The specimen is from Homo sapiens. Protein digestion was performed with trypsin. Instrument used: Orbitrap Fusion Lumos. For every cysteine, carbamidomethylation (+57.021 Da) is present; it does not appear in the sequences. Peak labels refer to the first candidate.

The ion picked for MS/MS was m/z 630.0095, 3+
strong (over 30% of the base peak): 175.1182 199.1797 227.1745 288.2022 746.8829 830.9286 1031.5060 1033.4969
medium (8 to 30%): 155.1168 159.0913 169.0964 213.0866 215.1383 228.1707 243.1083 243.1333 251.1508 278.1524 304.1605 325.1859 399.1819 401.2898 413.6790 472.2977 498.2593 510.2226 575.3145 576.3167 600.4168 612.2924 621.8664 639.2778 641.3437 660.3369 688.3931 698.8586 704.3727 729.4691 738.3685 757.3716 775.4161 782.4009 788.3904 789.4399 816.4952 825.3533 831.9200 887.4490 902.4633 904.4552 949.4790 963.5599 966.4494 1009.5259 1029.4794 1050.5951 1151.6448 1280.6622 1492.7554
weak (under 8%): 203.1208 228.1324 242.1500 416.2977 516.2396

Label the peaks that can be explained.
175.1182 → y1 +R
416.2977 → y3 +LK
600.4168 → y5 +AL
729.4691 → y6 +E
816.4952 → y7 +S
963.5599 → y8 +F
1050.5951 → y9 +S
1151.6448 → y10 +T
576.3167 → y10^2+
1280.6622 → y11 +E
1492.7554 → y13 +PD
746.8829 → y13^2+
782.4009 → y14^2+ +A
830.9286 → y15^2+ +P
228.1707 → b2 +VK
738.3685 → y13-17^2+

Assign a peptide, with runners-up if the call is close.
VKPAPDETSFSEALLKR - 99%

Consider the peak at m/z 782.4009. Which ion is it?
The identity of the m/z 782.4009 peak is y14^2+: the last 14 residues (APDETSFSEALLKR), charge 2+.